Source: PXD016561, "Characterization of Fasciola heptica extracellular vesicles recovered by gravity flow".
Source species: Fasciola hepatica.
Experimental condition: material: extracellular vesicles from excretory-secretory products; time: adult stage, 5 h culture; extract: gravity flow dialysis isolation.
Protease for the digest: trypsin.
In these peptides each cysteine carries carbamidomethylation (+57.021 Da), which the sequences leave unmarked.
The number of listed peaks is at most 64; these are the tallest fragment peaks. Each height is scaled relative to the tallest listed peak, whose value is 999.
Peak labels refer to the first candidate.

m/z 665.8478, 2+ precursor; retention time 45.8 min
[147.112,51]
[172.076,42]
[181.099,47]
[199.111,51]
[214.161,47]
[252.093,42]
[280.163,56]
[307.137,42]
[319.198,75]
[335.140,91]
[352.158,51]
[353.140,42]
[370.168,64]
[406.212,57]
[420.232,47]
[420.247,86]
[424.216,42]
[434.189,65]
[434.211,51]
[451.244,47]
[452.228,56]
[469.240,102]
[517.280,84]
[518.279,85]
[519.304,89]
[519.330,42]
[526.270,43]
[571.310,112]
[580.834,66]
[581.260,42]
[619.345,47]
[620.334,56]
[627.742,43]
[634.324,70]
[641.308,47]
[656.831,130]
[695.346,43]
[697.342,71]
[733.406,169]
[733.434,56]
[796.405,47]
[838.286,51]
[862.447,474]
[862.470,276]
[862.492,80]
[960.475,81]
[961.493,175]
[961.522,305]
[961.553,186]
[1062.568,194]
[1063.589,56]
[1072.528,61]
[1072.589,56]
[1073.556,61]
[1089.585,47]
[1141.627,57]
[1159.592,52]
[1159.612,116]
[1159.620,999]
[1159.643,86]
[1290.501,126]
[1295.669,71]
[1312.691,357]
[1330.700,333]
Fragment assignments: y1 +K 147.112, y3 +TA 319.198, y4 +T 420.247, y5 +V 519.304, y7 +VD 733.406, y8 +E 862.447, y9 +V 961.522, y10 +T 1062.568, y11 +P 1159.620, b4 370.168, b5 +V 469.240, b7 +EV 697.342, y11-H2O 1141.627, y11-H2O++ 571.310, b3-NH3 252.093, b4-H2O 352.158, b4-NH3 353.140, b6-NH3 581.260, p-H2O++ 656.831, internal PTVEVD 641.308
Plausible peptides:
#1 GNPTVEVDVTTAK (prob. 0.99)
Mass error: +2.6 ppm; Explained intensity: 46%; Backbone bonds with an ion: 10 of 12; Organism: Fasciola hepatica; Order taken from the database: G1-N2, T11-A12